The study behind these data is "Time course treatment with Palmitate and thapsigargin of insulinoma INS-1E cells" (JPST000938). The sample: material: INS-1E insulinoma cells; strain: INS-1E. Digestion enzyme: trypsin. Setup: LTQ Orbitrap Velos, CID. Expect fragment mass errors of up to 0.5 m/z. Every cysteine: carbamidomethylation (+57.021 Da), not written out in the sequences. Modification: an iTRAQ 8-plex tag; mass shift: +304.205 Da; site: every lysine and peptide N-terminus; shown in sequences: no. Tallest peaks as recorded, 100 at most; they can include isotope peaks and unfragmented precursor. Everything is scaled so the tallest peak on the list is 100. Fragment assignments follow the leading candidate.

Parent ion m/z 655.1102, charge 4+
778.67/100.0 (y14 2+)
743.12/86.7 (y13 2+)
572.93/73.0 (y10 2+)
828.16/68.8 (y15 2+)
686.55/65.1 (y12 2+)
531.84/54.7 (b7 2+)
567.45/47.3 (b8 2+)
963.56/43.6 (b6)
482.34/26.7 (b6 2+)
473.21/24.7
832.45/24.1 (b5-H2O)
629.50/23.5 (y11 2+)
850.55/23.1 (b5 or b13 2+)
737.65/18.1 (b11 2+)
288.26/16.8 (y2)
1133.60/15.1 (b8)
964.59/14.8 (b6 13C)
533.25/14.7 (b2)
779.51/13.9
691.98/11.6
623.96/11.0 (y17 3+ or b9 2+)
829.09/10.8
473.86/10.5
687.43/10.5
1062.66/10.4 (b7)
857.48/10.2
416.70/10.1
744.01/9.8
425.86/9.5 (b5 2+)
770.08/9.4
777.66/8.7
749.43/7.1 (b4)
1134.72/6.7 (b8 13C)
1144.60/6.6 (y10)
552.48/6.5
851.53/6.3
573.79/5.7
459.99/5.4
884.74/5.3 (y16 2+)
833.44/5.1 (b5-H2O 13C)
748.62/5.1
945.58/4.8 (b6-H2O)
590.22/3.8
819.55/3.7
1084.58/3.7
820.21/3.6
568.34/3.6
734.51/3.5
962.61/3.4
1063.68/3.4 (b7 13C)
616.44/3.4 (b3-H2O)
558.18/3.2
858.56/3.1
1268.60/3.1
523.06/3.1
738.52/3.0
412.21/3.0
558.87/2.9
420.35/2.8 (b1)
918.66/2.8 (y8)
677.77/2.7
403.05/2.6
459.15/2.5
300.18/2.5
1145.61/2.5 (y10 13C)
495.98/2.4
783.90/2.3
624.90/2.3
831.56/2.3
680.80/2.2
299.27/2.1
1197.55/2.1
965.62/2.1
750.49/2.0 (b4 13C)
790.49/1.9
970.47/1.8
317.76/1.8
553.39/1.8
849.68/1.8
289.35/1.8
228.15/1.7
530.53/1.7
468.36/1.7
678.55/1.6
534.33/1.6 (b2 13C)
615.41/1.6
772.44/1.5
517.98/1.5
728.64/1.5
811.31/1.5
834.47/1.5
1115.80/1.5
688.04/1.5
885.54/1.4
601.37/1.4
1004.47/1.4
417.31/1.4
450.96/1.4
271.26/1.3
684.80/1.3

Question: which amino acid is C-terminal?
Arginine [R].

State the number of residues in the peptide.
21 residues long.

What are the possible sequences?
DITDTLVAINIPEGAHHLDLR
Posterior probability: 99%

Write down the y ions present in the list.
y2, y8, y10, y11, y12, y13, y14, y15 and y16.

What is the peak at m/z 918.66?
m/z 918.66 = y8; the last 8 residues (GAHHLDLR), charge 1+.

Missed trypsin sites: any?
No.

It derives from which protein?
Lysosomal Pro-X carboxypeptidase (Prcp, D4AA31, Rattus norvegicus), residues 437 to 457.